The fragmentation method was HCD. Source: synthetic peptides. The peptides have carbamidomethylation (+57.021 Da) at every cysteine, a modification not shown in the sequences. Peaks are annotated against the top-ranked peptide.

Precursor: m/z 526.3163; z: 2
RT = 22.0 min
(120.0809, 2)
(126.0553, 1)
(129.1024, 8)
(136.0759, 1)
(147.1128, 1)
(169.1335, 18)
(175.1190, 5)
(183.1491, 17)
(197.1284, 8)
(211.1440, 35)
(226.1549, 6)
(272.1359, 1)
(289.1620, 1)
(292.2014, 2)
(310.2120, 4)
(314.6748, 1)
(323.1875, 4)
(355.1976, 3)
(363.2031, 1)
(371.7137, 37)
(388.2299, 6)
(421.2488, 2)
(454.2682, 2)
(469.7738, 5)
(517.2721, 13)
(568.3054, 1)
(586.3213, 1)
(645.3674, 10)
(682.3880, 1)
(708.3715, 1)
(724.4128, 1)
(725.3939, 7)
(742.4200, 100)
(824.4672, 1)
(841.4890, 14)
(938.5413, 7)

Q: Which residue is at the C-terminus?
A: Arginine, i.e. R.

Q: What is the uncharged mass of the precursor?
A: With 1.00728 as the proton mass, (m/z − 1.00728) × 2 = 1050.618 Da.

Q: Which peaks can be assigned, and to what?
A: {"y6": 742.4200, "y6(2+)": 371.7137, "b2": 211.1440, "internal PV-CO": 169.1335, "a2": 183.1491, "y7": 841.4890, "y4": 517.2721, "y5": 645.3674, "internal PV": 197.1284, "y6-NH3": 725.3939, "y8": 938.5413, "y3": 388.2299, "internal PK": 226.1549, "y1": 175.1190, "y8(2+)": 469.7738, "b3": 310.2120, "y5(2+)": 323.1875, "internal PKE": 355.1976, "y7(2+)": 421.2488, "b3-H2O": 292.2014, "internal VPKE": 454.2682, "y2-NH3": 272.1359, "y6-NH3(2+)": 363.2031, "y2": 289.1620, "y7-NH3": 824.4672, "internal PKEVN": 568.3054, "y5-NH3(2+)": 314.6748, "y6-H2O": 724.4128}

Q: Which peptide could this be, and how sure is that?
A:
#1 LPVPKEVNR (prob. 0.99)

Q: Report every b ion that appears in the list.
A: b2 and b3.

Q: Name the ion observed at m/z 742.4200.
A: The peak at m/z 742.4200 is the ion y6, which here means the last 6 residues (PKEVNR), charge 1+.

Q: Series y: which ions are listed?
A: y1, y2, y3, y4, y5, y6, y7 and y8.

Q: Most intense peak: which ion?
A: m/z 742.4200 is assigned as y6, that is, the last 6 residues (PKEVNR), charge 1+.